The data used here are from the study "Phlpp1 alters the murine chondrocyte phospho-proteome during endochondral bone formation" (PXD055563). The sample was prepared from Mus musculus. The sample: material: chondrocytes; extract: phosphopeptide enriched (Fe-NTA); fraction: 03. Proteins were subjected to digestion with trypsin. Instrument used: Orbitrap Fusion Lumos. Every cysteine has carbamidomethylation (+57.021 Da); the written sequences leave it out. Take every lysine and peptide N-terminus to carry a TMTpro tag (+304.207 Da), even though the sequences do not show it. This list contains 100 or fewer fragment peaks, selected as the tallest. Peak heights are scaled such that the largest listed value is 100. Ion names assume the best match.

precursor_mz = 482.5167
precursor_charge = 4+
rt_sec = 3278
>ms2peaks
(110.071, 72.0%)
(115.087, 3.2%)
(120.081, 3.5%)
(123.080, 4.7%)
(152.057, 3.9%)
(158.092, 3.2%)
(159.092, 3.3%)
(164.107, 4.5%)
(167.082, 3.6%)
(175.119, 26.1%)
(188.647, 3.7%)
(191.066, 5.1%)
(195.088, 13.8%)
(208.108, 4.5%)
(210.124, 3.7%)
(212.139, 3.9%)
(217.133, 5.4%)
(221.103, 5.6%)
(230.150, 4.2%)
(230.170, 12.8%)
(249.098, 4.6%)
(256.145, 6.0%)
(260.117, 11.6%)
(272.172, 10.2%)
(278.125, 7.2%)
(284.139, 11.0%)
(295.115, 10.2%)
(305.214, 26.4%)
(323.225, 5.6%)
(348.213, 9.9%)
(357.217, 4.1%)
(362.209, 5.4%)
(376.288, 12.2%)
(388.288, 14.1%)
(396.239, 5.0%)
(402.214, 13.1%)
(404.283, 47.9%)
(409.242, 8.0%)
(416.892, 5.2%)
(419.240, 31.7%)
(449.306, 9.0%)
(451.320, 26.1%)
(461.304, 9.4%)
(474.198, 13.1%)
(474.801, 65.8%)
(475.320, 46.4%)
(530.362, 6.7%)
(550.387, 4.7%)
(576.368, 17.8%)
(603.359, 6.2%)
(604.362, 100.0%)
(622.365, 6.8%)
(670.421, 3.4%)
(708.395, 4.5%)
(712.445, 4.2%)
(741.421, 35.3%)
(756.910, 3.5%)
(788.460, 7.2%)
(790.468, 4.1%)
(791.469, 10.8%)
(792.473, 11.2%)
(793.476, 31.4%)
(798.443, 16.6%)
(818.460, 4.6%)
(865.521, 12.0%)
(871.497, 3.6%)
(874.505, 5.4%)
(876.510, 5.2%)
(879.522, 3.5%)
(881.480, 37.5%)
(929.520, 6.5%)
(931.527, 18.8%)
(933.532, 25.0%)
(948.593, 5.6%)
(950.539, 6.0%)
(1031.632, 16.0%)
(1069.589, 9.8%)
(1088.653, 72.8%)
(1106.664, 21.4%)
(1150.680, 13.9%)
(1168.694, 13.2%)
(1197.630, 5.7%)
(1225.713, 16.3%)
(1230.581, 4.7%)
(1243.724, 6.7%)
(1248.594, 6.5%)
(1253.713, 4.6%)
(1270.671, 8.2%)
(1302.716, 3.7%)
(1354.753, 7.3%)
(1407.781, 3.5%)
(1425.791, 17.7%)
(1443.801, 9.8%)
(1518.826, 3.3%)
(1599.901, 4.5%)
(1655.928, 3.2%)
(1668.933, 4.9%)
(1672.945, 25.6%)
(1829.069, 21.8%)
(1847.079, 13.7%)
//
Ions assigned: y1 (175.119), y3 (419.240), y3(2+) (210.124), y5 (948.593), y5(2+) (474.801), b1 (404.283), b2 (475.320), b3 (604.362), b4 (741.421), b5 (798.443), y1-NH3 (158.092), y3-NH3 (402.214), y6-H3PO4 (1031.632), y7-H3PO4 (1088.653), y8-H3PO4 (1225.713), y9-H3PO4 (1354.753), y10-H3PO4 (1425.791), b4-H2O(2+) (362.209), b6-H3PO4 (881.480), a1 (376.288), a3 (576.368), int HG (195.088), int PK (530.362), H immonium (110.071), F immonium (120.081), tag ion (305.214)
Proposed peptide: VAEHGT[+79.9663]PKPFR (prob. 0.99)
PTMs: phosphorylation on T6
Chemical formula: C72[13C]14H138N19[15N]4O24P
Calculated mass: 1926.0374 Da
Mass error: +0.2 ppm
Species: Mus musculus
Residues the ladder does not order: P7-K8, P9-F10